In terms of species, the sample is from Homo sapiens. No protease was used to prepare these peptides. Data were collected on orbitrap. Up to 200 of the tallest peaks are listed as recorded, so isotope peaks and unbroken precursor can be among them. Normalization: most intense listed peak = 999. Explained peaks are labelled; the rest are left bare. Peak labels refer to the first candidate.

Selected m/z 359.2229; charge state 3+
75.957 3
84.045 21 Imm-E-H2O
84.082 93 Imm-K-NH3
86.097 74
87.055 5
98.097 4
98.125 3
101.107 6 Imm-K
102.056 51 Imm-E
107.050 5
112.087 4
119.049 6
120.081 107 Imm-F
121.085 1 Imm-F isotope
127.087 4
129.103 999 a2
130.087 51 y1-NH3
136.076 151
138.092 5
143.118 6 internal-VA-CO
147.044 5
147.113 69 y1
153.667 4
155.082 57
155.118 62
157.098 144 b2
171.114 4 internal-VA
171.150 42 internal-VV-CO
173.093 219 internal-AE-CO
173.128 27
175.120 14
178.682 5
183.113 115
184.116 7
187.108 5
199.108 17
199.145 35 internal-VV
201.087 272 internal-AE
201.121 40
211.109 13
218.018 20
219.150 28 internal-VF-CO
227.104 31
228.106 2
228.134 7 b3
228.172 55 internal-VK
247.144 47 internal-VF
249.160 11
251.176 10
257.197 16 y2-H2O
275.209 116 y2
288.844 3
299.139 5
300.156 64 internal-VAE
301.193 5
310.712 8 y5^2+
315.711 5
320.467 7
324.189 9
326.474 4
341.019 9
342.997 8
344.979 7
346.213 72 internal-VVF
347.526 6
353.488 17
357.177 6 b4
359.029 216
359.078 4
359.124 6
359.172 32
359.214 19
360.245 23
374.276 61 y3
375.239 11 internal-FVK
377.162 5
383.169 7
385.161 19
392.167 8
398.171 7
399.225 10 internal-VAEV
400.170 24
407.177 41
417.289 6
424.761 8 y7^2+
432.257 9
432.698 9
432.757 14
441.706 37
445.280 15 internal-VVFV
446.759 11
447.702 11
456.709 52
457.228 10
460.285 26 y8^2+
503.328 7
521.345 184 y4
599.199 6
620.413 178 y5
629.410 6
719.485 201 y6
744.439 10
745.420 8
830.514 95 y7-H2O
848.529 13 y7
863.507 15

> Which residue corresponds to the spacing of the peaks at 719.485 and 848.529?
For a gap of 129.044, the match is glutamate (E), with residue mass 129.043.

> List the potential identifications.
1. GVAEVVFVKK (almost certain)

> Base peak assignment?
The ion a2 gives the peak at m/z 129.103; it corresponds to the first 2 residues (GV), charge 1+, minus CO.

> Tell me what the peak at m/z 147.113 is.
You are looking at y1 at m/z 147.113, which corresponds to the last residue (K), charge 1+.

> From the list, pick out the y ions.
y1, y2, y3, y4, y5, y6, y7 and y8.